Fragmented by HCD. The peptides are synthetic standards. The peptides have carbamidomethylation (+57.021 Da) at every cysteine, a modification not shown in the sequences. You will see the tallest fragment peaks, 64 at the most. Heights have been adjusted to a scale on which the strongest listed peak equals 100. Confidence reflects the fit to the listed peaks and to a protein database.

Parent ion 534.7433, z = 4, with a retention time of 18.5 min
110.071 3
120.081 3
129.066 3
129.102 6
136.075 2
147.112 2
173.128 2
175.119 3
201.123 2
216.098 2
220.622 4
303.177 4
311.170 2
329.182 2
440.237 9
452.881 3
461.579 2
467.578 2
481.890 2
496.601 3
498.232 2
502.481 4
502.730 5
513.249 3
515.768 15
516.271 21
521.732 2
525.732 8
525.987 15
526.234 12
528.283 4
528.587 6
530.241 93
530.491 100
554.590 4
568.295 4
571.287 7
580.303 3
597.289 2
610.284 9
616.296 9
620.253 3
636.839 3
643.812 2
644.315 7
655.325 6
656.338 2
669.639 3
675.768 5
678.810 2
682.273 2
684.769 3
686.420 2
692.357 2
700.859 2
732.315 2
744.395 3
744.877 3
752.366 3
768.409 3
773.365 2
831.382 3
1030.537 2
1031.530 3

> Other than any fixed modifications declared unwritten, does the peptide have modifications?
Modifications to report: none.

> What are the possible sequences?
* ECGKAFSHCYQLSQHQR (prob. 99%)

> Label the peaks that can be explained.
530.491 is precursor-NH3⁴⁺, 530.241 is precursor-H2O⁴⁺, 610.284 is y9²⁺, 616.296 is y15³⁺, 440.237 is y3, 655.325 is y5, 502.730 is y16⁴⁺ 13C, 675.768 is b11-H2O²⁺, 568.295 is y4, 502.481 is y16⁴⁺, 554.590 is y13³⁺, 303.177 is y2, 220.622 is y3²⁺, 120.081 is F immonium, 669.639 is y16³⁺, 452.881 is y10³⁺, 110.071 is H immonium, 768.409 is y6, 831.382 is y13²⁺, 684.769 is b11²⁺, 175.119 is y1, 329.182 is internal QLS, 678.810 is y10²⁺, 136.075 is Y immonium, 597.289 is y14³⁺, 216.098 is internal SQ, 481.890 is y11³⁺, 311.170 is internal QLS-H2O, 201.123 is internal LS, 732.315 is b12-H2O²⁺, 173.128 is internal LS-CO